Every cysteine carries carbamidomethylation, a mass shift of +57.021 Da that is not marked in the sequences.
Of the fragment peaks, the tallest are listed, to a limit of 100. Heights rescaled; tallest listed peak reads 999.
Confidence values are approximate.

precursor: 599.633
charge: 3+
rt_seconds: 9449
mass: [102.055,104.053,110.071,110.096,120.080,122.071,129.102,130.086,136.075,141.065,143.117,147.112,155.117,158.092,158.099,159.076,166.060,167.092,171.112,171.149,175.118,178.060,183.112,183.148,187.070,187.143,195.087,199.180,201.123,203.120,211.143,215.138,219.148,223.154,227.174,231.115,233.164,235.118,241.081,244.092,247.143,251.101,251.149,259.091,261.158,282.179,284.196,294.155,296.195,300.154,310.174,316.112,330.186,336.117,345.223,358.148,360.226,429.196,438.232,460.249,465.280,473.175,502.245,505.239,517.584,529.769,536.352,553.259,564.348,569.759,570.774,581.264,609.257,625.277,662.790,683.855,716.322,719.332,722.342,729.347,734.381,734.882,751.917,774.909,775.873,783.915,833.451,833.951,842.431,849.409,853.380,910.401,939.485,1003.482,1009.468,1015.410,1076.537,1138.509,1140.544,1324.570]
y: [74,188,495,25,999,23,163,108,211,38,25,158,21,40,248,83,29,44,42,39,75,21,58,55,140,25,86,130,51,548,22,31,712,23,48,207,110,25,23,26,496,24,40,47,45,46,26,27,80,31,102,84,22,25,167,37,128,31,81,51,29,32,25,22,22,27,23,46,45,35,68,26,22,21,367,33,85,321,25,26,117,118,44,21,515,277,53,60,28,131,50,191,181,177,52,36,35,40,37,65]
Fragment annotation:
- y(1) +K, 147.112
- y(2) +Y, 310.174
- y(4) +GA, 438.232
- y(5) +D, 553.259
- y(6) +Y, 716.322
- y(7) +H, 853.380
- y(8) +G, 910.401
- y(9) +V, 1009.468
- y(9) 2+, 505.239
- y(10) +E, 1138.509
- y(10) 2+, 569.759
- y(12) +GE, 1324.570
- y(12) 2+, 662.790
- y(13) 2+ +L, 719.332
- y(14) 2+ +L, 775.873
- y(14) 3+, 517.584
- y(15) 2+ +F, 849.409
- b(2) +VF, 247.143
- b(3) +L, 360.226
- y(1)-H2O, 129.102
- y(1)-NH3, 130.086
- y(11)-H2O 2+, 625.277
- a(2), 219.148
- int LG-CO, 143.117
- int GE-CO, 159.076
- int GH-CO, 167.092
- int LG, 171.112
- int GE, 187.070
- int GH, 195.087
- int LL-CO, 199.180
- int LL, 227.174
- int FL-CO, 233.164
- int EE-H2O, 241.081
- int DGA, 244.092
- int EE, 259.091
- int FL, 261.158
- int LLG, 284.196
- int VGH, 294.155
- int LGE, 300.154
- int GEE, 316.112
- int YDG, 336.117
- int GHY, 358.148
- int LGEE, 429.196
- int GHYD, 473.175
- imm(E), 102.055
- imm(H), 110.071
- imm(F), 120.080
- imm(Y), 136.075
Top candidate: VFLLGEEVGHYDGAYK
Posterior probability: 99%
PTMs: none
Intensity explained: 65%
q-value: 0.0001
Precursor neutral mass: 1795.877 Da
Stretches of unproven order: G5-E6, G13-A14

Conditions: Taxonomy: Brugia malayi. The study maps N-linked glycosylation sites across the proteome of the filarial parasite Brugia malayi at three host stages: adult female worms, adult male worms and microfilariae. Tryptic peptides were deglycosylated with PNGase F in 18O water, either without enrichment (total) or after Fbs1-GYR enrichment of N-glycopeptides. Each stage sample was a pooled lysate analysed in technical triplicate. Sample details: material: whole worms; time: adult male; treatment: PNGase F deglycosylation in 18O water; extract: total tryptic peptides (no enrichment). Protease for the digest: trypsin. Acquisition was done on Q Exactive.